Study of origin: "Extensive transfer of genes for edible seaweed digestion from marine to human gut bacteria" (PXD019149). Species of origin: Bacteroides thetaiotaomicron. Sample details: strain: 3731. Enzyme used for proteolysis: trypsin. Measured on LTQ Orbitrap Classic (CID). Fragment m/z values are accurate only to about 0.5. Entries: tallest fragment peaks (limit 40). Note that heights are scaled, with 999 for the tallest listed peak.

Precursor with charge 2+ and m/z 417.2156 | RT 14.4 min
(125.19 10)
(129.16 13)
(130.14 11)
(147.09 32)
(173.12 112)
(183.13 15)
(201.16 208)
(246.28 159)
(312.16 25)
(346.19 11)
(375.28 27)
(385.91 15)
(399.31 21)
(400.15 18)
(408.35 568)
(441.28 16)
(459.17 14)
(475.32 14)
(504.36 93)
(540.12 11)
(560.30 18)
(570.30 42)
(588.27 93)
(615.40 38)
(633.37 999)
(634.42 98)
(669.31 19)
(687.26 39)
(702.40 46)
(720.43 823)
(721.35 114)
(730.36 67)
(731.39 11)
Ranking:
  ISEEEVK (0.99)
Modifications: none
Formula: C35H60N8O15
Theoretical neutral mass: 832.4178 Da
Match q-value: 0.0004
Neutral mass: 832.417 Da
Residues the ladder does not order: none
Fragment assignments:
147.09 → y1
173.12 → a2
201.16 → b2
246.28 → y2
312.16 → b3-H2O
375.28 → y3
408.35 → precursor-H2O 2+
441.28 → b4-H2O
504.36 → y4
570.30 → b5-H2O
588.27 → b5
615.40 → y5-H2O
633.37 → y5
634.42 → y5 isotope
687.26 → b6
702.40 → y6-H2O
720.43 → y6
721.35 → y6 isotope